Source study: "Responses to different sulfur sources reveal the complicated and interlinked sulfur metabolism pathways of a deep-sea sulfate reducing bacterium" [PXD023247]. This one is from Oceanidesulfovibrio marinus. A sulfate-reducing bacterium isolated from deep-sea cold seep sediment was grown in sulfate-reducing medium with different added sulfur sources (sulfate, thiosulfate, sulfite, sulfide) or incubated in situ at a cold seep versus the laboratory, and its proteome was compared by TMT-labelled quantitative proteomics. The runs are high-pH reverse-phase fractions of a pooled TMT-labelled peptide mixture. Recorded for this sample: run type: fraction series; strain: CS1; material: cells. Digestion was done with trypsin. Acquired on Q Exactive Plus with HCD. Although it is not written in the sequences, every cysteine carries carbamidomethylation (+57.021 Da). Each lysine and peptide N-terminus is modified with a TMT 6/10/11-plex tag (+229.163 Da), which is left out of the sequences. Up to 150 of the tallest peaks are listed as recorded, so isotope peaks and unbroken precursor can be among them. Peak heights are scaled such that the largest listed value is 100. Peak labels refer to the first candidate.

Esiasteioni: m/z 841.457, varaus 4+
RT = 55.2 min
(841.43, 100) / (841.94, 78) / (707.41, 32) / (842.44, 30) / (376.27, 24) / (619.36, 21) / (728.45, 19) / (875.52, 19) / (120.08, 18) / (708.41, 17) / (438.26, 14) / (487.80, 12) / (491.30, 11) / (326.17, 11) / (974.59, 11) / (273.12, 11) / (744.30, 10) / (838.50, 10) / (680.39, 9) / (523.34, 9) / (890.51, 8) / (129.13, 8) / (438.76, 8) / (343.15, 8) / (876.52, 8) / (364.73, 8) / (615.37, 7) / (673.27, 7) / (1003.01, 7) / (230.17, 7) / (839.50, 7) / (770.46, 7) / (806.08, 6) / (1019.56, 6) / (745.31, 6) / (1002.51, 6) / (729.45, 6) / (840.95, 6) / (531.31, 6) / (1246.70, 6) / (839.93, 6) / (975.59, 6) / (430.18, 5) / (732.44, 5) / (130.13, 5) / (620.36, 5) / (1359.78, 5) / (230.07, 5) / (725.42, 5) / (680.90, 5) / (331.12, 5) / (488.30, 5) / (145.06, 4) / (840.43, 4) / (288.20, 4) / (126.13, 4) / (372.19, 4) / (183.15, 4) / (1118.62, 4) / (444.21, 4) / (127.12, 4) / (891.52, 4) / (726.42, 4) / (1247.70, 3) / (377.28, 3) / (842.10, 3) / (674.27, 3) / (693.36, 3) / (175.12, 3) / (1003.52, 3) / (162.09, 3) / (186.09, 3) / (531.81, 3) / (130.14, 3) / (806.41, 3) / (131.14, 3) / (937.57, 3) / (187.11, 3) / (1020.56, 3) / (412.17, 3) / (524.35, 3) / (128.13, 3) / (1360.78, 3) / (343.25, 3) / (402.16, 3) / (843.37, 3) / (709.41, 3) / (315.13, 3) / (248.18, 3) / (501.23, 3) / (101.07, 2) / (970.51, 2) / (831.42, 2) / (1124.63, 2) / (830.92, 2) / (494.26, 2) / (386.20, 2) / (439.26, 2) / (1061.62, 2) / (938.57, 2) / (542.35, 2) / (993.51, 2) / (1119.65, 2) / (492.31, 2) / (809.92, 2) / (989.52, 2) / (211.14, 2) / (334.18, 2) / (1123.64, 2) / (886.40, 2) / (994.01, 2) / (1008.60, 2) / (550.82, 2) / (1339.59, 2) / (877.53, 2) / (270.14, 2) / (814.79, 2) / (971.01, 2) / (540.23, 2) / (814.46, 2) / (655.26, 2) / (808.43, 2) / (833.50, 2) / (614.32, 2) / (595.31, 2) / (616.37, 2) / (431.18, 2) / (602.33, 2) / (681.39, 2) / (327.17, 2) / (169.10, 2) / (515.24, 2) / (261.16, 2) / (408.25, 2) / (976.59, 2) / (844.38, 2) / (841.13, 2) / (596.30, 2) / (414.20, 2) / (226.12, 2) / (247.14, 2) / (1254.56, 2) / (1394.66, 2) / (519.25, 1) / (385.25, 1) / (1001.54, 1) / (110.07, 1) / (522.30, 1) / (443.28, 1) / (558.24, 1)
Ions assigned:
m/z 101.07: imm(Q)
m/z 120.08: imm(F)
m/z 126.13: tag reporter
m/z 127.12: tag reporter
m/z 128.13: tag reporter
m/z 129.13: tag reporter
m/z 130.13: tag reporter
m/z 130.14: tag reporter
m/z 131.14: tag reporter
m/z 230.17: tag ion
m/z 270.14: int(PAT)
m/z 273.12: int(SGQ)
m/z 326.17: int(PID)
m/z 327.17: int(PID) M+1
m/z 334.18: int(FVS)
m/z 372.19: int(VSGQ)
m/z 376.27: y1
m/z 377.28: y1 M+1
m/z 386.20: int(SGQL)
m/z 408.25: y5-H2O 2+
m/z 414.20: int(PATGS)
m/z 491.30: y2
m/z 492.31: y2 M+1
m/z 494.26: int(PIDPA)
m/z 595.31: int(PIDPAT)
m/z 602.33: y3-NH3
m/z 615.37: b4
m/z 616.37: b4 M+1
m/z 619.36: y3
m/z 620.36: y3 M+1
m/z 728.45: b5
m/z 729.45: b5 M+1
m/z 732.44: y4
m/z 830.92: y14-H2O 2+
m/z 831.42: y14-H2O 2+ M+1
m/z 833.50: y5
m/z 875.52: b6
m/z 876.52: b6 M+1
m/z 877.53: b6 M+2
m/z 890.51: y6
m/z 891.52: y6 M+1
m/z 970.51: y17-CH4SO 2+
m/z 971.01: y17-CH4SO 2+ M+1
m/z 974.59: b7
m/z 975.59: b7 M+1
m/z 976.59: b7 M+2
m/z 993.51: y17-H2O 2+
m/z 994.01: y17-H2O 2+ M+1
m/z 1001.54: y7-H2O
m/z 1002.51: y17 2+
m/z 1003.01: y17 2+ M+1
m/z 1003.52: y17 2+ M+2
m/z 1019.56: y7
m/z 1020.56: y7 M+1
m/z 1061.62: b8
m/z 1246.70: b10
m/z 1247.70: b10 M+1
m/z 1359.78: b11
m/z 1360.78: b11 M+1
Top hit: TGNLLFVSGQLPIDPATGSM(ox)VEGTIQDK
Assignment confidence: very high
Modifications: oxidation on M20; Calculated mass: 3361.7845 Da; Explained intensity: 36%; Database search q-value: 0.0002; Neutral mass: 3361.799 Da; Order not fixed by the main ion series: T1-L4, G9-Q10, P12-V21